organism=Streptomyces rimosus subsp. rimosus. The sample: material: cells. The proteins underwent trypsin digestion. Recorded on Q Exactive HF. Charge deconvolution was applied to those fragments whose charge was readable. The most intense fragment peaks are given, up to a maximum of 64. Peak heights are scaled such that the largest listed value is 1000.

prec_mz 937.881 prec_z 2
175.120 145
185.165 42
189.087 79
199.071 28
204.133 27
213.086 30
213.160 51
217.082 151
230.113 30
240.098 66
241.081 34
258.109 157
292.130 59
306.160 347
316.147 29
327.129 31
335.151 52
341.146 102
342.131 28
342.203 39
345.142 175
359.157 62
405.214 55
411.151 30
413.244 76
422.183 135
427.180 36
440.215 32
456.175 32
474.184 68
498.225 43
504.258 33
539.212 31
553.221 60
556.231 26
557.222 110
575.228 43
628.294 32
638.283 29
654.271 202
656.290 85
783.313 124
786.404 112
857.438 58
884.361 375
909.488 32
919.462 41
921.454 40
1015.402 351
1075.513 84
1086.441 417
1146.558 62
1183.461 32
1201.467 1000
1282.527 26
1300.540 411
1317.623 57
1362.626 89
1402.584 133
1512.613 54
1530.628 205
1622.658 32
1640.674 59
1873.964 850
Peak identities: y10 at 1201.467, y9 at 1086.441, y11 at 1300.540, y7 at 884.361, y8 at 1015.402, y13 at 1530.628, y5 at 654.271, b3 at 345.142, internal EQ at 258.109, b2 at 217.082, y1 at 175.120, y3 at 422.183, y6 at 783.313, b5-H2O at 557.222, internal QET-H2O at 341.146, b6-H2O at 656.290, a2 at 189.087, b4 at 474.184, internal EQ-H2O at 240.098, internal QET at 359.157, y4 at 553.221, y14-H2O at 1640.674, y13-H2O at 1512.613, y2 at 335.151, b5 at 575.228, b4-H2O at 456.175, y10-H2O at 1183.461, b3-H2O at 327.129, internal EQ-CO at 230.113, b2-H2O at 199.071, y11-H2O at 1282.527
Best hit: SEQETVDAMTETMSC[Carbamidomethyl]R
Certainty: almost certain, 99%
Monoisotopic mass: 1873.7492 Da
Protein match: asparagine synthase (glutamine-hydrolyzing) (asnO5, A0ABY3ZD70)
Species: Streptomyces rimosus
Precursor neutral mass: 1873.747 Da
Stretches of unproven order: S1-E2